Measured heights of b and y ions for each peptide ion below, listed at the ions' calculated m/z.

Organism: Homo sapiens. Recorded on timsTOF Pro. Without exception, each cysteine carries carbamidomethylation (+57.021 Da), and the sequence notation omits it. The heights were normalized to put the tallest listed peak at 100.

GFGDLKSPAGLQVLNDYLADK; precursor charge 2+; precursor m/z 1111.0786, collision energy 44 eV
490.230;47.1 b5|609.324;34.1 y5|618.325;100.0 b6|705.357;69.4 b7|951.478;27.1 y8|
1043.552;11.8 b11|1050.547;21.2 y9|1291.689;48.2 y11|1383.763;50.6 b14|1612.833;37.6 b16

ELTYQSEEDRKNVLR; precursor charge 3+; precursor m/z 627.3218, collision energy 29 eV
344.182;12.6 b3|393.259;53.0 y6 2+|450.772;49.4 y7 2+|501.314;33.1 y4|515.294;29.5 y8 2+|
579.815;56.6 y9 2+|623.331;100.0 y10 2+|629.409;32.5 y5|635.304;12.0 b5|687.360;45.2 y11 2+|
768.892;51.8 y12 2+|785.510;5.4 y6|819.416;80.7 y13 2+|875.958;38.0 y14 2+

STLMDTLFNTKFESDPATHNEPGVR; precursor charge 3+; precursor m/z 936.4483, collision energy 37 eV
428.262;87.3 y4|539.275;100.0 y10 2+|671.347;14.3 y6|949.946;44.4 b17 2+|1023.482;15.9 b9|
1023.487;77.8 y18 2+|1192.571;68.3 y11|1253.587;92.0 y22 2+

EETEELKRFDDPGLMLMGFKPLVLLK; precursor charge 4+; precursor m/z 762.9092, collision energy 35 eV
618.225;100.0 b5|682.486;42.6 y6|810.581;87.3 y7|859.404;40.4 b7|952.459;42.6 b16 2+|
1014.671;72.4 y9|1017.562;78.7 y18 2+|1145.712;19.2 y10

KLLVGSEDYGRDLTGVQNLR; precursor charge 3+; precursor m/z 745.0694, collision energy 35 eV
355.270;54.7 b3|454.339;57.3 b4|508.280;14.7 y9 2+|511.360;90.7 b5|530.305;25.3 y4|
667.341;44.0 b12 2+|686.394;68.0 y6|696.373;70.7 y12 2+|753.887;56.0 y13 2+|842.462;66.7 b8|
852.452;52.0 b16 2+|890.435;61.3 y16 2+|916.481;52.0 b17 2+|939.969;100.0 y17 2+|996.511;82.7 y18 2+|
1015.553;40.0 y9|1030.045;70.7 b19 2+|1053.053;62.6 y19 2+|1218.648;73.3 b11

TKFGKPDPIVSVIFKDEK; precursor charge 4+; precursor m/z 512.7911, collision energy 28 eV
276.155;56.2 y2|377.218;25.9 b3|391.182;42.7 y3|483.269;22.5 y8 2+|492.779;68.6 b9 2+|
519.277;31.5 y4|562.335;71.9 b5|589.345;73.0 y10 2+|637.871;100.0 y11 2+|659.388;37.1 b6|
666.346;54.0 y5|743.911;44.9 y13 2+|774.414;47.2 b7|779.430;10.1 y6|871.467;84.3 b8|
878.498;32.6 y7|965.530;25.9 y8|1064.599;22.5 y9|1170.652;21.4 b11|1269.720;10.1 b12

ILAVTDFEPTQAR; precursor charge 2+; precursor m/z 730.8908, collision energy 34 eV
227.175;26.3 b2|298.213;100.0 b3|397.281;34.9 b4|498.329;35.5 b5|572.315;63.1 y5|
613.356;35.5 b6|701.358;29.0 y6|760.424;29.0 b7|848.426;30.3 y7|889.467;21.1 b8|
963.453;29.0 y8|1064.501;68.4 y9|1163.569;44.1 y10|1234.606;30.9 y11|1347.690;7.2 y12